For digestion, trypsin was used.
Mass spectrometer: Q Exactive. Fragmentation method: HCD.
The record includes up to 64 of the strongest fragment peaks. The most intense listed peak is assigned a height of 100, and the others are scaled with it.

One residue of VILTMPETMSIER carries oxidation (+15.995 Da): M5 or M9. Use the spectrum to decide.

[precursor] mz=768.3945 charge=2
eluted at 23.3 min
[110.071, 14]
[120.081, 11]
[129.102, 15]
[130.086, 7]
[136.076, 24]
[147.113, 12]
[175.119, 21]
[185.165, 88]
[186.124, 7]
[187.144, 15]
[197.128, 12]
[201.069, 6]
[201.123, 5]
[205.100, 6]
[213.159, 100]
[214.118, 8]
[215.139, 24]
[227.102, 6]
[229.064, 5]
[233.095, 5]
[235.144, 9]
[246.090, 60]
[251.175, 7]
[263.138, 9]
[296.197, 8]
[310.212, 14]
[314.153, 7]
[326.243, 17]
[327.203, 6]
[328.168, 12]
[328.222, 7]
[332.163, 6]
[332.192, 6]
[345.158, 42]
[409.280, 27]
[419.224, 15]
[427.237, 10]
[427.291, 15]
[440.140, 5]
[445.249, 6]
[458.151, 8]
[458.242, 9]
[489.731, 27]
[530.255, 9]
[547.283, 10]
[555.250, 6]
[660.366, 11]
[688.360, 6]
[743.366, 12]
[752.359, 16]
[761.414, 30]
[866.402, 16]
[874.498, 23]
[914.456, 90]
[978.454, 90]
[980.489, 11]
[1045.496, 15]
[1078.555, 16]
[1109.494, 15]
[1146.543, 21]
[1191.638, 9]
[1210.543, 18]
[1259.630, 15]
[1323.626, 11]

What is seen for y8++ at 489.731, y6 at 752.359 and y8 at 978.454 fits M9 and does not fit M5. The position is M9, as in VILTMPETM(ox)SIER.

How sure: 0.99
Assigned peaks: y1 at 175.119, y6 at 752.359, y8 at 978.454, y8++ at 489.731, y9 at 1109.494, y9++ at 555.250, y10 at 1210.543, y11 at 1323.626, b2 at 213.159, b3 at 326.243, b4 at 427.291, y6-CH4SO at 688.360, y8-CH4SO at 914.456, y9-CH4SO at 1045.496, y10-CH4SO at 1146.543, y11-CH4SO at 1259.630, b4-H2O at 409.280, a2 at 185.165, int ILT-H2O at 310.212, int ILT at 328.222